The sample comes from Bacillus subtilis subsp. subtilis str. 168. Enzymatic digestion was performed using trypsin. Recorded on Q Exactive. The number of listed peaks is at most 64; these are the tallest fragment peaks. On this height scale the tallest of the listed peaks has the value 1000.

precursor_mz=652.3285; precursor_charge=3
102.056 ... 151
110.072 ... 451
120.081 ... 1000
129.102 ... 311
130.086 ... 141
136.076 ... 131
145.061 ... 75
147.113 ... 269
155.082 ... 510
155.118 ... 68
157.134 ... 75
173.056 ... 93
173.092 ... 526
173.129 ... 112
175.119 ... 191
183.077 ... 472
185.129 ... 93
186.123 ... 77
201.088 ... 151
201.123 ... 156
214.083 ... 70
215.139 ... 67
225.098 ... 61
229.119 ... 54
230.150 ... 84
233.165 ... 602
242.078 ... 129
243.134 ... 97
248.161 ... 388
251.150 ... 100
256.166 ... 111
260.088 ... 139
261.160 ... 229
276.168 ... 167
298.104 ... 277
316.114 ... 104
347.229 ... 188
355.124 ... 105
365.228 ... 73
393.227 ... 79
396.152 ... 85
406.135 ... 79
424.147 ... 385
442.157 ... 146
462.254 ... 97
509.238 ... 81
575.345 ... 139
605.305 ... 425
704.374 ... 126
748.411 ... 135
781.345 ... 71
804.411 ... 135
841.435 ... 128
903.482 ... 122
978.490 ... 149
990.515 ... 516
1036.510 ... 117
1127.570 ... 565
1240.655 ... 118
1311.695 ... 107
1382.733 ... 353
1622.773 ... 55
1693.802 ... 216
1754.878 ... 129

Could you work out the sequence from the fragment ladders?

Precursor (3+) at m/z 652.3285: neutral mass 1953.964 Da.

Stepping through the y ions from the C-terminus, beginning from water plus a proton (19.018):
y1 147.113: +128.095 = K
y2 248.161: +101.048 = T
y3 347.229: +99.068 = V
y4 462.254: +115.025 = D
y5 575.345: +113.091 = L/I
y7 804.411: +229.066 = perhaps D + N (order unknown)
y8 903.482: +99.071 = V
y9 990.515: +87.033 = S
y10 1127.570: +137.055 = H
y11 1240.655: +113.085 = L/I
y12 1311.695: +71.040 = A
y13 1382.733: +71.038 = A
y(n) 1754.878: +372.145 = tentatively W + W
Taking the last y ion from MH+ leaves 200.09 = perhaps A + E (order unknown)

For the b series, read from the N-terminus and start from a proton (1.007):
b2 201.088: +200.081 = perhaps A + E, or C + P (order unknown)
b3 316.114: +115.026 = D

Joining the ladders at b 316.114 and y 1382.733: 257.13 = perhaps A + W, or E + K, or R + T (order unknown)

From these steps alone: (200.081 Da)D(257.13 Da)AALHSV(229.066 Da)LDVTK. L = Leu or Ile.

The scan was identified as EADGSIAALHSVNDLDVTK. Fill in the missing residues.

200.081: EA, 200.080 by calculation
257.13: GSI, 257.138 by calculation
229.066: ND, 229.070 by calculation
Calculated mass 1953.964 Da; observed 1953.964 Da.

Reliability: 0.99
What each peak is:
m/z 147.11: y1 +K
m/z 248.16: y2 +T
m/z 347.23: y3 +V
m/z 462.25: y4 +D
m/z 575.35: y5 +L
m/z 804.41: y7 +ND
m/z 903.48: y8 +V
m/z 990.52: y9 +S
m/z 1127.57: y10 +H
m/z 1240.66: y11 +L
m/z 1311.70: y12 +A
m/z 1382.73: y13 +A
m/z 748.41: y14(2+) +I
m/z 1754.88: y17 +DGS
m/z 201.09: b2 +EA
m/z 316.11: b3 +D
m/z 129.10: y1-H2O
m/z 130.09: y1-NH3
m/z 230.15: y2-H2O
m/z 183.08: b2-H2O
m/z 298.10: b3-H2O
m/z 355.12: b4-H2O
m/z 442.16: b5-H2O
m/z 102.06: a1
m/z 173.09: a2
m/z 145.06: internal-GS
m/z 157.13: internal-IA-CO
m/z 173.06: internal-DG
m/z 173.13: internal-SI-CO
m/z 185.13: internal-IA
m/z 201.12: internal-SI
m/z 225.10: internal-HS
m/z 229.12: internal-DL
m/z 242.08: internal-DGS-H2O
m/z 251.15: internal-LH
m/z 256.17: internal-IAA
m/z 260.09: internal-DGS
m/z 393.23: internal-AALH
m/z 110.07: imm H